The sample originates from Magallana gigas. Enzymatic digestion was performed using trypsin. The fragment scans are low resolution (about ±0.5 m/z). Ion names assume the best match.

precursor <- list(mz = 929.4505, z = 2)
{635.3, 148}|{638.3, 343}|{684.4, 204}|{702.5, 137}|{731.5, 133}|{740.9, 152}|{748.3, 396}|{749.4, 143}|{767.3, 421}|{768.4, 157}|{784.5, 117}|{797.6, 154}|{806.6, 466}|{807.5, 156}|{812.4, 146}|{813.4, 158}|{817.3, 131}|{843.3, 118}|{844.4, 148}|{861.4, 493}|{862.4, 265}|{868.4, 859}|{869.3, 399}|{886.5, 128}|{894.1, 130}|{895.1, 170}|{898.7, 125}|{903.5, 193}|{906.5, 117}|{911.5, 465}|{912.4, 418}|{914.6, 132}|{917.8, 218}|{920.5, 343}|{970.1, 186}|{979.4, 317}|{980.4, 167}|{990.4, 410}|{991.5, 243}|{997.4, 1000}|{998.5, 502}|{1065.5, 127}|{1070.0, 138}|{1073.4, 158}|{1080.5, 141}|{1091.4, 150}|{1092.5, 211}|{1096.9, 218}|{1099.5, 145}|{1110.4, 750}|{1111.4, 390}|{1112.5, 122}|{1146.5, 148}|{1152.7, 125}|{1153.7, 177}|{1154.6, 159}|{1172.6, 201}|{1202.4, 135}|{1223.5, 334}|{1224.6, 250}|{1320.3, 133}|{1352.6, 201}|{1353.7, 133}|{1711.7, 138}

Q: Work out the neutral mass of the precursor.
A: Take the m/z, subtract 1.00728, multiply what remains by 2, and you get 1856.886 Da.

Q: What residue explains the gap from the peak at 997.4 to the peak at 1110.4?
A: A gap of 113.0 fits leucine or isoleucine (L/I), residue mass 113.1.

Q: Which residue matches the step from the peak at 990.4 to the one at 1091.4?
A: Peak-to-peak difference 101.0; matches threonine (T), residue mass 101.0.

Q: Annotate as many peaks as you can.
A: 638.3 is y5, 767.3 is y6 +E, 868.4 is y7 +T, 997.4 is y8 +E, 1110.4 is y9 +L, 1223.5 is y10 +L, 1352.6 is y11 +E, 740.9 is y12^2+ +Q, 806.6 is y13^2+ +M, 635.3 is b5, 748.3 is b6 +L, 861.4 is b7 +L, 990.4 is b8 +E, 1091.4 is b9 +T, 1711.7 is b14, 1092.5 is y9-H2O, 843.3 is b7-H2O, 844.4 is b7-NH3, 1073.4 is b9-H2O, 1202.4 is b10-H2O, 920.5 is precursor-H2O^2+, 749.4 is b6 isotope, 768.4 is y6 isotope, 862.4 is b7 isotope, 869.3 is y7 isotope, 991.5 is b8 isotope, 998.5 is y8 isotope, 1111.4 is y9 isotope, 1224.6 is y10 isotope, 1353.7 is y11 isotope

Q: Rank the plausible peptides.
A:
1. FVMQELLETENDYVK, probability 0.99

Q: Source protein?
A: non-specific serine/threonine protein kinase (CGI_10024624, K1REG5), residues 1952 to 1966 (shared; other genes: 4).